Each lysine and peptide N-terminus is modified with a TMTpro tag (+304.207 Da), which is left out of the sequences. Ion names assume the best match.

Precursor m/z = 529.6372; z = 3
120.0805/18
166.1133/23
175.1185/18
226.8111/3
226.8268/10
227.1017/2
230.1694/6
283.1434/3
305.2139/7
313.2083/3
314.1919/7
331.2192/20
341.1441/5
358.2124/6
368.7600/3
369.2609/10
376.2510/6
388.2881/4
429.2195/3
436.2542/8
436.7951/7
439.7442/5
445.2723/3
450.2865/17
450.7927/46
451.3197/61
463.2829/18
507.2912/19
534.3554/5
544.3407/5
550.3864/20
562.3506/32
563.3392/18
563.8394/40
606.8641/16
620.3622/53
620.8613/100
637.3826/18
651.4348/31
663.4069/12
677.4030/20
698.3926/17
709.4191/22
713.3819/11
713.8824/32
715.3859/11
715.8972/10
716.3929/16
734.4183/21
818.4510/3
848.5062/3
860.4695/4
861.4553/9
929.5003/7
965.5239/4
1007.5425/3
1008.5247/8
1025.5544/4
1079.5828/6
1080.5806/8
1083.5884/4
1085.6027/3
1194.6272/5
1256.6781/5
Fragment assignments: 175.1185 -> y1; 331.2192 -> y2; 166.1133 -> y2 2+; 358.2124 -> y6 2+; 439.7442 -> y7 2+; 1025.5544 -> y8; 376.2510 -> b1; 463.2829 -> b2; 562.3506 -> b3; 709.4191 -> b4; 929.5003 -> b6; 1256.6781 -> b9; 313.2083 -> y2-H2O; 314.1919 -> y2-NH3; 429.2195 -> y3-NH3; 698.3926 -> y6-NH3; 860.4695 -> y7-H2O; 861.4553 -> y7-NH3; 1007.5425 -> y8-H2O; 1008.5247 -> y8-NH3; 1194.6272 -> y10-NH3; 445.2723 -> b2-H2O; 544.3407 -> b3-H2O; 534.3554 -> a3; 120.0805 -> Imm-F; 305.2139 -> whole tag
Top hit: ASVFYGIVDRR
Match probability: 0.99
Competing matches: none
Modifications: only the fixed ones
Formula: C66[13C]7H116N18[15N]2O19
Calculated monoisotopic mass: 1585.8901 Da
Precursor error: -0.2 ppm
Intensity explained: 28%
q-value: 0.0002
Protein's organism: Bdellovibrio bacteriovorus
Measured neutral mass: 1585.890 Da
Order not shown by the fragments: I7-D9

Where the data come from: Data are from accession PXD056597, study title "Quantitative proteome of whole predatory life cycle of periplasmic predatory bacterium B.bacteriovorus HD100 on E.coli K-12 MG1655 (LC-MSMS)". The sample derives from Bdellovibrio bacteriovorus HD100. Sample details: strain: HD100 and K-12 MG1655; material: cell pellet; genotype: wild type; medium: Ca/HEPES buffer. Digest: trypsin. Instrument of acquisition: Orbitrap Fusion Lumos.